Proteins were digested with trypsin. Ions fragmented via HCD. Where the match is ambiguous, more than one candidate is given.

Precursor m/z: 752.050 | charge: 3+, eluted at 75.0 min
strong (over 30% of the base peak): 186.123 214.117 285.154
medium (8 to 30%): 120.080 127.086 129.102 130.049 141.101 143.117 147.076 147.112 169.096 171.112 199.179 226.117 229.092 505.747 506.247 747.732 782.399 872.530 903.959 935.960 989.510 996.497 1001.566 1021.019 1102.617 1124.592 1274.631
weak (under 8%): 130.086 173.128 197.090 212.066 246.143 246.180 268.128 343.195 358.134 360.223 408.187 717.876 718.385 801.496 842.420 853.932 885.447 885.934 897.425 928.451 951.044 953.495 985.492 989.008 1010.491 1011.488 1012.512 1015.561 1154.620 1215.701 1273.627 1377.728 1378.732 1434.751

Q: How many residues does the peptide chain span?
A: Number of residues: 22.

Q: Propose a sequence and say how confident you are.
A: NVAVTSTM(ox)GPGVKVDSSTFNVK (prob. 0.99)

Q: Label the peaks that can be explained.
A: {"imm. F": 120.080, "y1-H2O": 129.102, "y1-NH3": 130.086, "internal-VA-CO": 143.117, "y1": 147.112, "internal-VA": 171.112, "a2": 186.123, "b2-NH3": 197.090, "b2": 214.117, "y2": 246.180, "b3-NH3": 268.128, "b3": 285.154, "y3-NH3": 343.195, "y3": 360.223, "y14 2+": 717.876, "y7": 782.399, "y8": 897.425, "y18-CH4SO 2+": 903.959, "y18 2+": 935.960, "y19-CH4SO 2+": 953.495, "y19 2+": 985.492, "y20-CH4SO 2+": 989.008, "y20-CH4SO 2+ M+1": 989.510, "y9": 996.497, "y20 2+": 1021.019, "y10": 1124.592, "y13": 1377.728, "y13 M+1": 1378.732, "y14": 1434.751}

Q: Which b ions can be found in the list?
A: b2 and b3.